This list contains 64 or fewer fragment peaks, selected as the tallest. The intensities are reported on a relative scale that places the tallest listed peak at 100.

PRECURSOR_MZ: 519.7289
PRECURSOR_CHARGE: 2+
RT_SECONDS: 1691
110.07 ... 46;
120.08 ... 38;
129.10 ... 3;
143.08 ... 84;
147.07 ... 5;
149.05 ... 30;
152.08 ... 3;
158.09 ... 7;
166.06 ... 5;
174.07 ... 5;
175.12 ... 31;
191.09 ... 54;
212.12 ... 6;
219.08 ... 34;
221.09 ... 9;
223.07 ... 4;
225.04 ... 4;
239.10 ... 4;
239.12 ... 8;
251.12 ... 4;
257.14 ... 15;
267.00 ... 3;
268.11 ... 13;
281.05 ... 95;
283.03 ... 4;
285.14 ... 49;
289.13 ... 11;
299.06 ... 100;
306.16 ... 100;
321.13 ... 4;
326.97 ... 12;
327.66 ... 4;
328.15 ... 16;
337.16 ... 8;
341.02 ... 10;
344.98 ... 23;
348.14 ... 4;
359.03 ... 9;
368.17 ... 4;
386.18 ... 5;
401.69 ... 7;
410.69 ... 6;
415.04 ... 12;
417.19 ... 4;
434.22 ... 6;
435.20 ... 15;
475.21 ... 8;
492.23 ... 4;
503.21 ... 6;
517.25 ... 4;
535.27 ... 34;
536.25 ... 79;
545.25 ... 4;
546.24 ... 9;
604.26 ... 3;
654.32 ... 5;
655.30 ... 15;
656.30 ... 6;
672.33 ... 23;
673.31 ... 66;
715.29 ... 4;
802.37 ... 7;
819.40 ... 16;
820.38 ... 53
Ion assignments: 175.12 (y1 +R), 306.16 (y2 +M), 435.20 (y3 +Q(+0.98)), 536.25 (y4 +T), 673.31 (y5 +H), 337.16 (y5²⁺), 820.38 (y6 +F), 410.69 (y6²⁺), 219.08 (b2 +SM), 503.21 (b4 +FH), 604.26 (b5 +T), 158.09 (y1-NH3), 289.13 (y2-NH3), 417.19 (y3-H2O), 655.30 (y5-H2O), 328.15 (y5-H2O²⁺), 802.37 (y6-H2O), 401.69 (y6-H2O²⁺), 348.14 (b3-H2O), 715.29 (b6-H2O), 191.09 (a2), 475.21 (a4), 239.12 (internal-HT), 257.14 (internal-FH-CO), 285.14 (internal-FH), 368.17 (internal-FHT-H2O), 386.18 (internal-FHT), 110.07 (immonium H), 120.08 (immonium F)
Peptide call: SMFHTQ(+0.98)MR, probability 99%
Calculated mass: 1037.4423 Da
Precursor error: +0.9 ppm
Explained intensity: 55%
Cleavages seen: 6 of 7
Protein: Histone-lysine N-methyltransferase SMYD1 (SMYD1, Q8NB12)
Neutral mass: 1037.443 Da

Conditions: Sampled organism(s): Homo sapiens. Proteolytic enzyme: trypsin. Precursor fragmentation: HCD.